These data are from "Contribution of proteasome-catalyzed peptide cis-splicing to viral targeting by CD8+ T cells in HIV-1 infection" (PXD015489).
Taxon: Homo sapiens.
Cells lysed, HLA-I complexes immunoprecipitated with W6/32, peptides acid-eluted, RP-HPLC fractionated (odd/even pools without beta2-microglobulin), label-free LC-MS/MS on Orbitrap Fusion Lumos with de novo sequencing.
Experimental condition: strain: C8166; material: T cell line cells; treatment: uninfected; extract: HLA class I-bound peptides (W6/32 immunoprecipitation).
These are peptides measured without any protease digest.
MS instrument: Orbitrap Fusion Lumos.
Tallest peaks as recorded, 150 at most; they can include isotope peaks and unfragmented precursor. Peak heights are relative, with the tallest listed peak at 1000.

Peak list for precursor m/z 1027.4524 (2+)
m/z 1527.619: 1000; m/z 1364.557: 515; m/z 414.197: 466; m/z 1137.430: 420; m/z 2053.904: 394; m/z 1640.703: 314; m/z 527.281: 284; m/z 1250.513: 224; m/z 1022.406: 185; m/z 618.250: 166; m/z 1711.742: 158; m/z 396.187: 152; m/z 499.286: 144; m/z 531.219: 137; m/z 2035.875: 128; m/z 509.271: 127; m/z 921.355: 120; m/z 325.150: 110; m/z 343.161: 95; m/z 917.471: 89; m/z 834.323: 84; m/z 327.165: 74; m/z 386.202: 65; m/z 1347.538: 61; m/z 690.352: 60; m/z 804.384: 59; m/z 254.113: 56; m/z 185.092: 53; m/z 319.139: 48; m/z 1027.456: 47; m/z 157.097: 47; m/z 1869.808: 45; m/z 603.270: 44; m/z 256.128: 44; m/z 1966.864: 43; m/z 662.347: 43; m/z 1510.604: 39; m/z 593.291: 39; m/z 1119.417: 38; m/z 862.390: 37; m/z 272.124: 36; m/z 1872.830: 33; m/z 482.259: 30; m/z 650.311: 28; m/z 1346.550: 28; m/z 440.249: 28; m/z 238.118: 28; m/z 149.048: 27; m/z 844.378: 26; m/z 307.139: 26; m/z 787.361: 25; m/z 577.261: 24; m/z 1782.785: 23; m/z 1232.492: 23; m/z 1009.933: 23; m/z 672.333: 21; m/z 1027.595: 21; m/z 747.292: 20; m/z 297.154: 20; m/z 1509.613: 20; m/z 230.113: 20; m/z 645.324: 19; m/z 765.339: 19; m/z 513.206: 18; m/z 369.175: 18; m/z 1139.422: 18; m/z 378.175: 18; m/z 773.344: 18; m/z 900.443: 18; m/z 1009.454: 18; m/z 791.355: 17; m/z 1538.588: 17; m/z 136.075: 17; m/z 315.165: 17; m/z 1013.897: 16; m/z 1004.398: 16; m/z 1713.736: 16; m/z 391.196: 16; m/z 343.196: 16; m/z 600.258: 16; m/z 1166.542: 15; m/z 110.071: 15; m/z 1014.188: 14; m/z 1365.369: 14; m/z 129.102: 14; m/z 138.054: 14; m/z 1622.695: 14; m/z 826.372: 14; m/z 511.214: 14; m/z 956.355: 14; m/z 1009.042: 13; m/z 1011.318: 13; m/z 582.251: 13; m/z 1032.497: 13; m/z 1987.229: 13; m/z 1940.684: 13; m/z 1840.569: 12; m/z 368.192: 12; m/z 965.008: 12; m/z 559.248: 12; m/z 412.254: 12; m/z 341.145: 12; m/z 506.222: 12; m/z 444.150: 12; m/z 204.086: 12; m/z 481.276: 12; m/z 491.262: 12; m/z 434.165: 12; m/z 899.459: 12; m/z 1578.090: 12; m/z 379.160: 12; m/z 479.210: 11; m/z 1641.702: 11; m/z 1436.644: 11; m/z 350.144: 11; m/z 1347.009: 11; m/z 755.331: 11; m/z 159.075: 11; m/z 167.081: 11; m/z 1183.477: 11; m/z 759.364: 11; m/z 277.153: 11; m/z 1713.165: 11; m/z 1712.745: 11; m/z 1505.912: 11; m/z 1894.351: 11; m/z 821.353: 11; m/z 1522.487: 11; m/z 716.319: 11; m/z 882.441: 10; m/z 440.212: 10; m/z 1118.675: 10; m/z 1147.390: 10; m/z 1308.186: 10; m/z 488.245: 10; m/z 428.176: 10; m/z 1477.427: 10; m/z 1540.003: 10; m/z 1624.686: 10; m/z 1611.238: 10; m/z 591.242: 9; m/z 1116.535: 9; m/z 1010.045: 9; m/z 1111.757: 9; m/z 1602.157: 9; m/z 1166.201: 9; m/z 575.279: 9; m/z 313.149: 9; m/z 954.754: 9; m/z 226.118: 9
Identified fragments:
immonium H	110.071
immonium Y	136.075
a2+	157.097
internal SA	159.075
b2-H2O+	167.081
b2+	185.092
internal SAA	230.113
internal PSA-H2O	238.118
b3-H2O+	254.113
internal PSA	256.128
b3+	272.124
internal IY	277.153
a4+	315.165
y2+	319.139
b4-H2O+	325.150
internal PSAA	327.165
b4+	343.161
internal SAAI	343.196
internal PDH	350.144
a5+	386.202
internal IYN	391.196
b5-H2O+	396.187
b5+	414.197
y3+	434.165
internal PSAAI	440.249
a6+	499.286
internal YNID	506.222
b6-H2O+	509.271
y4-H2O+	513.206
b6+	527.281
y4+	531.219
y5+	618.250
b7-H2O+	672.333
y6+	747.292
b8-NH3+	787.361
b8+	804.384
y7+	834.323
b9-H2O+	899.459
b9-NH3+	900.443
b9+	917.471
y8+	921.355
y9-H2O+	1004.398
y9+	1022.406
precursor++	1027.456
b10+	1032.497
y10-H2O+	1119.417
y10+	1137.430
y11+	1250.513
y12-H2O+	1346.550
y12-NH3+	1347.538
y12+	1364.557
b14+	1436.644
y13-H2O+	1509.613
y13-NH3+	1510.604
y13+	1527.619
y14-H2O+	1622.695
y14+	1640.703
y14+ isotope	1641.702
y15+	1711.742
y15+ isotope	1712.745
y15+ 2nd isotope	1713.736
y16+	1782.785
y17+	1869.808
b18+	1872.830
y18+	1966.864
precursor+	2053.904
What it could be:
1. SPSAAIYNIDTSSESPDHY [99%]
Modifications: none | Elemental formula: C88H128N22O35 | Calculated mass: 2052.8912 Da | Precursor error: -0.5 ppm | Matched intensity: 82% | Bonds covered: 18 of 18 | Neutral mass: 2052.890 Da